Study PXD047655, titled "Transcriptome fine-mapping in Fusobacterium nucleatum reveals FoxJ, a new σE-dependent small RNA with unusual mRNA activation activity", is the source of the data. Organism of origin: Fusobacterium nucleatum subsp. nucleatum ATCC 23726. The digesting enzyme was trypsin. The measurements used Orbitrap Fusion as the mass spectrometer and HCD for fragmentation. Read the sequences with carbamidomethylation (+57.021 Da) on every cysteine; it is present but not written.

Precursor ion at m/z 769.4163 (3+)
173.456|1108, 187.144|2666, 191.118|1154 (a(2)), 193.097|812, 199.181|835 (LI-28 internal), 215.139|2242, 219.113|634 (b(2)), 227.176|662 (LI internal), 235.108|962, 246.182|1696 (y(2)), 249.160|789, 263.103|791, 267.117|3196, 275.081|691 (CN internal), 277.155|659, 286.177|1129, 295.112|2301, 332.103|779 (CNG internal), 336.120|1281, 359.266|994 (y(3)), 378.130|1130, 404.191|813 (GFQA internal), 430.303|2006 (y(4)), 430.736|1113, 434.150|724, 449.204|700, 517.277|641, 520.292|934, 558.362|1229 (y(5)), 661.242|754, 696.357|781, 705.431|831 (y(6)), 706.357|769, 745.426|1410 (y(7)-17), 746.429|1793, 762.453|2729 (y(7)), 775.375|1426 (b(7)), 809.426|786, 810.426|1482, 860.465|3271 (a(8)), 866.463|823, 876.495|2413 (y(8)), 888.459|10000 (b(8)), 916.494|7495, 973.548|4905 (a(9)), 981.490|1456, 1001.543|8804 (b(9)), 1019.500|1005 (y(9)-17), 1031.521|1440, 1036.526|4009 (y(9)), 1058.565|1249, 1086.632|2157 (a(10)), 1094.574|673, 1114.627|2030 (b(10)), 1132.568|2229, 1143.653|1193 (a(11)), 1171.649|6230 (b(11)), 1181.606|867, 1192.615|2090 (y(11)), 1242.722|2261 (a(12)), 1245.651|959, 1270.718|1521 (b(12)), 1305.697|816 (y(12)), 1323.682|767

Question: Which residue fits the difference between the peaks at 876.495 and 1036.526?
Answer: That is a gap of 160.031, so it matches cysteine (C) with carbamidomethylation (residue mass 160.031).

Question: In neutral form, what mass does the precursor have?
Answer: Multiplying (m/z − 1.00728) by 3 gives a neutral mass of 2305.227 Da.

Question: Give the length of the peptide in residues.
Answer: Residues: 21.

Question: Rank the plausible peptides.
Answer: {"AFLDRDGLILGVCNGFQALVK": "secure, 99%"}

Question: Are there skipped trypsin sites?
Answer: 1 missed: after R5.

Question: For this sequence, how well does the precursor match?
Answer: A theoretical m/z of 769.4157 puts the error at +0.8 ppm.

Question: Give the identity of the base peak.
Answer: Peak m/z 888.459 -> b(8): the first 8 residues (AFLDRDGL), charge 1+.